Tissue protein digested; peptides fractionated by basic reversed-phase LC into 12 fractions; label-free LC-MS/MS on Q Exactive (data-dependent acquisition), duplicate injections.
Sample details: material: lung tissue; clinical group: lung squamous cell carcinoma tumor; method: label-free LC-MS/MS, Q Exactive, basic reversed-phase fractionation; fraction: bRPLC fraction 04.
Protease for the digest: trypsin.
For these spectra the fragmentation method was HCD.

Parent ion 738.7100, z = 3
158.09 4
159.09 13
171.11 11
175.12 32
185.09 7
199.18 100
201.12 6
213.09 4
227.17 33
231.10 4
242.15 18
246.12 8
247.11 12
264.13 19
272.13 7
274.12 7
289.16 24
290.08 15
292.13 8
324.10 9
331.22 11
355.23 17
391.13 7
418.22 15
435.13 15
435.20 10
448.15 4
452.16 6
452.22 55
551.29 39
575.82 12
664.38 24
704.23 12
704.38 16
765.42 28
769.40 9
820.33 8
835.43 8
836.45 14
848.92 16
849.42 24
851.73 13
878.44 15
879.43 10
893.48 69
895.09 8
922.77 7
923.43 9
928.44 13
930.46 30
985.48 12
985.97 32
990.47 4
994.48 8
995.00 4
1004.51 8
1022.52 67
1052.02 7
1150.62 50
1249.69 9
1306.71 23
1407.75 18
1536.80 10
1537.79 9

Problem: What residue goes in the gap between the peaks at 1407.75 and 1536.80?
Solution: Gap: 129.05 | Match: glutamate (E) | Residue mass: 129.04

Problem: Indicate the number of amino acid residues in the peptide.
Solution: Peptide length = 20 residues.

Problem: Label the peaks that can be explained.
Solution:
y1-NH3 158.09
y1 175.12
a2 199.18
internal ET-H2O 213.09
b2 227.17
internal ET 231.10
internal LQ 242.15
internal QY-CO 264.13
y3-NH3 272.13
y3 289.16
internal C(cam)E 290.08
internal QY 292.13
internal YC(cam) 324.10
b3 355.23
internal C(cam)ET 391.13
y4-NH3 435.20
internal C(cam)ETG 448.15
y4 452.22
y5 551.29
y11^2 575.82
y6 664.38
y14^2 704.38
y7 765.42
y16^2 848.92
y16^2 iso1 849.42
y9 893.48
y17^2 930.46
y18-H2O^2 985.48
y18-NH3^2 985.97
y18^2 994.48
y10-H2O 1004.51
y10 1022.52
y11 1150.62
y12 1249.69
y13 1306.71
y14 1407.75
y15 1536.80

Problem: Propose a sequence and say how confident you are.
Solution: LLQYC(cam)ETGVKEGATLVYGGR, probability 0.99